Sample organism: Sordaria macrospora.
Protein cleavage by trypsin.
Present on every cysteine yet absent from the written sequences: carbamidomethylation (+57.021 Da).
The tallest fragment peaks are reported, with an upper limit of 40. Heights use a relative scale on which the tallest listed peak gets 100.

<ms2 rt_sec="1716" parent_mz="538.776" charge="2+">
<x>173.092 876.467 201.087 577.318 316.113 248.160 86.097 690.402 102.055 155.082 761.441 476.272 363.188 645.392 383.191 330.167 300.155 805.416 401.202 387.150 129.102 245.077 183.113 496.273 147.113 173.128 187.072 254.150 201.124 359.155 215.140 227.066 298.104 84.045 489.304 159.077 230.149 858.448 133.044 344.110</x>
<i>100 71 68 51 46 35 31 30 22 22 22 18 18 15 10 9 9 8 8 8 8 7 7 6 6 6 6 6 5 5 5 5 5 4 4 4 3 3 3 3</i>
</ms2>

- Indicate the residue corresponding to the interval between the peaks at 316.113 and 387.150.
  The residue mass of alanine (A) is 71.037, which matches the gap of 71.037.

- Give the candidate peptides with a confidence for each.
  AEDALTLDTK (99%)

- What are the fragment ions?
  - 84.045: imm. E-H2O
- 86.097: imm. L/I
- 102.055: imm. E
- 129.102: y1-H2O
- 147.113: y1
- 159.077: internal DA-CO
- 173.092: a2
- 187.072: internal DA
- 201.087: b2
- 215.140: internal LT
- 227.066: internal ED-H2O
- 230.149: y2-H2O
- 245.077: internal ED
- 248.160: y2
- 298.104: b3-H2O
- 300.155: internal DAL
- 316.113: b3
- 330.167: internal TLD
- 359.155: a4
- 363.188: y3
- 387.150: b4
- 401.202: internal DALT
- 476.272: y4
- 577.318: y5
- 690.402: y6
- 761.441: y7
- 858.448: y8-H2O
- 876.467: y8

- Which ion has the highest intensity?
  m/z 173.092 is due to a2, that is, the first 2 residues (AE), charge 1+, minus CO.

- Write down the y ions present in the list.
  y1, y2, y3, y4, y5, y6, y7 and y8.

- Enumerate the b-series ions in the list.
  b2, b3 and b4.

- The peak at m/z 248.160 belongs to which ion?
  The signal at m/z 248.160 is annotated y2: the last 2 residues (TK), charge 1+.